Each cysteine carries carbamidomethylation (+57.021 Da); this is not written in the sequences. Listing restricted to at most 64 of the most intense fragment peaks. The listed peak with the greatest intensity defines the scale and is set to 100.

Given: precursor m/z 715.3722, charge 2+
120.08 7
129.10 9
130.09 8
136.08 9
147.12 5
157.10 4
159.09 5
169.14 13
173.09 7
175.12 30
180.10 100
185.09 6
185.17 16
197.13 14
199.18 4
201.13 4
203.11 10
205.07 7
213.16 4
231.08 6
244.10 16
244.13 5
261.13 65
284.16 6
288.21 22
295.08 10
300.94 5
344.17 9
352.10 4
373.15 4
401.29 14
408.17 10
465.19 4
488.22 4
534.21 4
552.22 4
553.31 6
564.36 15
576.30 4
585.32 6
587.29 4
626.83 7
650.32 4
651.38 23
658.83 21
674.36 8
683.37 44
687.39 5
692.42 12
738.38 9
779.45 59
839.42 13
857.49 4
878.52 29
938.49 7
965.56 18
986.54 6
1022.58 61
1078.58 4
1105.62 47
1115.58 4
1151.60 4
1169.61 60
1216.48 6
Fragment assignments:
y1+ 175.12
y2+ 288.21
y3+ 401.29
y4+ 564.36
y5+ 692.42
y6+ 779.45
y7+ 878.52
y8+ 965.56
y9+ 1022.58
y10+ 1169.61
y10++ 585.32
y11++ 658.83
b2+ 261.13
b3+ 408.17
b4+ 465.19
b5+ 552.22
y10-CH4SO+ 1105.62
y10-H2O+ 1151.60
y10-CH4SO++ 553.31
y10-H2O++ 576.30
y11-CH4SO++ 626.83
y11-NH3++ 650.32
b2-CH4SO+ 197.13
b3-CH4SO+ 344.17
b5-CH4SO+ 488.22
b6-CH4SO+ 587.29
p-CH4SO++ 683.37
M(ox)G internal 205.07
GSV internal 244.13
M(ox)M(ox) internal 295.08
M(ox)M(ox)G internal 352.10
Y immonium 136.08
Top hit: LM(ox)M(ox)GSVSQYIIR
How sure: 99%
Competing matches: none close
Modified residues: oxidation on M2 and oxidation on M3; Molecular formula: C61H104N16O19S2; Theoretical neutral mass: 1428.7105 Da; Cleavages seen: 11 of 11; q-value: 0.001; Precursor neutral mass: 1428.730 Da

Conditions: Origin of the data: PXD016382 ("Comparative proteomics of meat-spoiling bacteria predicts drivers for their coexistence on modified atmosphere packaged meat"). Sample details: material: bacterial cells; medium: meat simulation medium; time: exponential growth phase. Digestion protease: trypsin. These are HCD spectra acquired on Q Exactive HF-X.